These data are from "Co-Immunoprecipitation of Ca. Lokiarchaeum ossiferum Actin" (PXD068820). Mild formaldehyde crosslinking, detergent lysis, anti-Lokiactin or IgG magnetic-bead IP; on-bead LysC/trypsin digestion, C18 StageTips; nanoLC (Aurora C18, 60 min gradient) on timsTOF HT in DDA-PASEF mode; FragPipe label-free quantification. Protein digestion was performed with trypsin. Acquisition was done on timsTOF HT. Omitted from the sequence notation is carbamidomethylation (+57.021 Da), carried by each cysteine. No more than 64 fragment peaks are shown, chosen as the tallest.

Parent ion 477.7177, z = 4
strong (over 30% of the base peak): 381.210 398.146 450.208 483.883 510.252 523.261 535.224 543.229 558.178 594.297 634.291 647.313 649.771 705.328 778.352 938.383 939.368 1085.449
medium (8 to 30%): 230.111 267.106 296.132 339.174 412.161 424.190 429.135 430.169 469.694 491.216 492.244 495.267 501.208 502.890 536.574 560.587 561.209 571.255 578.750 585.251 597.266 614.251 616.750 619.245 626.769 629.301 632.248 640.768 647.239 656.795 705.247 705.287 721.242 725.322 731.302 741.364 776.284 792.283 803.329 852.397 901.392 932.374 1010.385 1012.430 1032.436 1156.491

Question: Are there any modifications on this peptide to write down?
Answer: None.

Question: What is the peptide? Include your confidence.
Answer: TQATGHGVAFCMHEYAK
Assignment confidence: 0.99

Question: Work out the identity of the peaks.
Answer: 647.313 is y5, 938.383 is y7, 778.352 is y6, 510.252 is y4, 381.210 is y3, 1085.449 is y8, 483.883 is y12(3+), 398.146 is internal-MHE, 558.178 is internal-CMHE, 543.229 is y8(2+), 1156.491 is y9, 492.244 is y4-H2O, 469.694 is y7(2+), 578.750 is y9(2+), 430.169 is internal-HEY, 412.161 is internal-HEY-H2O, 501.208 is internal-HEYA, 536.574 is y14(3+), 656.795 is y11(2+), 429.135 is internal-CMH, 629.301 is y5-H2O, 725.322 is y12(2+), 230.111 is b2, 296.132 is internal-TGH, 502.890 is y13(3+), 561.209 is internal-MHEY

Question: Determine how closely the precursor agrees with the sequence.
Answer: Calculated m/z 477.7186 implies an error of -2.0 ppm.

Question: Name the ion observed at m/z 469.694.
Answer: For m/z 469.694, the assignment is y7(2+): the last 7 residues (CMHEYAK), charge 2+.